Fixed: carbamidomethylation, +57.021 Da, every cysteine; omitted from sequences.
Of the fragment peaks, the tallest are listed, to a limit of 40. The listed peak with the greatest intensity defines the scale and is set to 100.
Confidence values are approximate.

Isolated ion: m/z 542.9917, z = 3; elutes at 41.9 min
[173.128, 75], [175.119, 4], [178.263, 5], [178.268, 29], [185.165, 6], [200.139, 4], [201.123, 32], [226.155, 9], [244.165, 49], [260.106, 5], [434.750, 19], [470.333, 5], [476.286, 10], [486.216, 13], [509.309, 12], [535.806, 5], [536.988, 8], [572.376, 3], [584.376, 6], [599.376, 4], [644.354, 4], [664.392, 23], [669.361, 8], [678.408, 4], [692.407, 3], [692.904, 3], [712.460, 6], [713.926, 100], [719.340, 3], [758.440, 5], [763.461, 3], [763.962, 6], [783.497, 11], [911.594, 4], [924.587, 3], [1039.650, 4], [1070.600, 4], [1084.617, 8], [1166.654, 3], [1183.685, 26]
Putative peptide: TVVCKQKALELLPK - 0.99
Calculated monoisotopic mass: 1625.9538 Da
Matched intensity: 71%
Bonds covered: 11 of 13
Observed mass: 1625.953 Da
Order not fixed by the main ion series: P13-K14
Assigned peaks: a2 173.128 | int. KA 200.139 | b2 201.123 | y2-H2O 226.155 | y2 244.165 | int. VC 260.106 | y4 470.333 | y12^3 476.286 | y13^3 509.309 | prec-H2O^3 536.988 | y10^2 584.376 | y5 599.376 | y11^2 664.392 | b12^2 692.407 | b12^2 isotope 692.904 | y6 712.460 | y12^2 713.926 | y13^2 763.461 | y13^2 isotope 763.962 | y7 783.497 | y8 911.594 | y9 1039.650

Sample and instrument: In terms of species, the sample is from Homo sapiens. Sample details: material: recombinant IKKbeta with IkBalpha peptide. Proteolytic enzyme: trypsin. Tandem mass spectra were obtained on Orbitrap Fusion Lumos.